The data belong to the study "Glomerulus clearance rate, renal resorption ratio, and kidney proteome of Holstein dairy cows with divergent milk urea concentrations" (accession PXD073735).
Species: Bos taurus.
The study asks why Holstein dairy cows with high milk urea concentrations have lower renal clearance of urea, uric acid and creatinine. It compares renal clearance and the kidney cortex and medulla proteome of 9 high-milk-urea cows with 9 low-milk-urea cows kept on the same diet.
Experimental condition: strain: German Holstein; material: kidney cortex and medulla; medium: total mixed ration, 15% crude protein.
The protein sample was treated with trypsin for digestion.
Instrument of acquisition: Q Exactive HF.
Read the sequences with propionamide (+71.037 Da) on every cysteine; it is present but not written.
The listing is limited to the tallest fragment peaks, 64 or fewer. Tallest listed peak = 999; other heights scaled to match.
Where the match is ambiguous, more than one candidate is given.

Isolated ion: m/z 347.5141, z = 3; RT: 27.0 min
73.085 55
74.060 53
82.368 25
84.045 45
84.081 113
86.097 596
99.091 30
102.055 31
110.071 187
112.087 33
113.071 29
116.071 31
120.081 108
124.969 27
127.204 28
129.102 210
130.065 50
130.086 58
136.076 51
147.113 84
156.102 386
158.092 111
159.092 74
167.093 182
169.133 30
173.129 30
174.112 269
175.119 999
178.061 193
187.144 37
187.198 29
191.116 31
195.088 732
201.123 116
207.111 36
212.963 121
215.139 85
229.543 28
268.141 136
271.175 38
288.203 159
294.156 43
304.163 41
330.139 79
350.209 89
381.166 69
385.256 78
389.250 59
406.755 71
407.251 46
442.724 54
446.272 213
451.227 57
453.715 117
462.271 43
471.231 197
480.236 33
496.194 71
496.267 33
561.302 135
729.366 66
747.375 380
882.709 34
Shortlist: {"VGHWDGTIR": "99%"}
Modified residues: none; Chemical formula: C46H69N15O13; Matched intensity: 63%; Source protein: Tubulin-specific chaperone D (TBCD, Q28205); Order not shown by the fragments: none
Assigned peaks:
175.119: y1
195.088: internal GH
86.097: immonium L/I
747.375: y6
446.272: y4
129.102: a2
471.231: y8(2+)
110.071: immonium H
167.093: internal GH-28
288.203: y2
561.302: y5
158.092: y1-17
215.139: internal TI
159.092: immonium W
496.194: internal GHWD
381.166: internal GHW
729.366: y6-18
389.250: y3
442.724: y7(2+)
74.060: immonium T
294.156: b3
271.175: y2-17
187.144: internal TI-28
480.236: b4
112.087: immonium R-17